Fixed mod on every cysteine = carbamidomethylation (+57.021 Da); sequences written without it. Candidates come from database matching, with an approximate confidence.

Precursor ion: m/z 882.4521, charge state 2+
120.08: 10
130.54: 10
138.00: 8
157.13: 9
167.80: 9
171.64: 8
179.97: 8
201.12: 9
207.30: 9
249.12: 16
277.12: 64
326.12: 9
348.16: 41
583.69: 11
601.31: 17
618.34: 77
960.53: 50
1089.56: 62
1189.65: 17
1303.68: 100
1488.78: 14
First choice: FEAIDVETQIPFAQR (prob. 90%)
Formula: C80H122N20O25 | Theoretical neutral mass: 1762.8890 Da | Mass error: +0.4 ppm | Matched intensity: 78% | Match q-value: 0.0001 | Observed mass: 1762.890 Da | Residues the ladder does not order: F1-E2, D5-V6, T8-I10, P11-R15
Interpreted peaks: 120.08 = immonium F | 249.12 = a2 | 277.12 = b2 | 348.16 = b3 | 601.31 = y5-NH3 | 618.34 = y5 | 960.53 = y8 | 1089.56 = y9 | 1303.68 = y11

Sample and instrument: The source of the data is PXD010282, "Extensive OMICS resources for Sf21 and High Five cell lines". Organisms in this study: Spodoptera frugiperda and Trichoplusia ni. Experimental condition: strain: High Five; material: cells; extract: tryptic peptides, high pH reversed-phase prefractionated; method: MaxQuant Andromeda peak list, HCD FTMS. Protease: trypsin. Charge deconvolution was applied to those fragments whose charge was readable.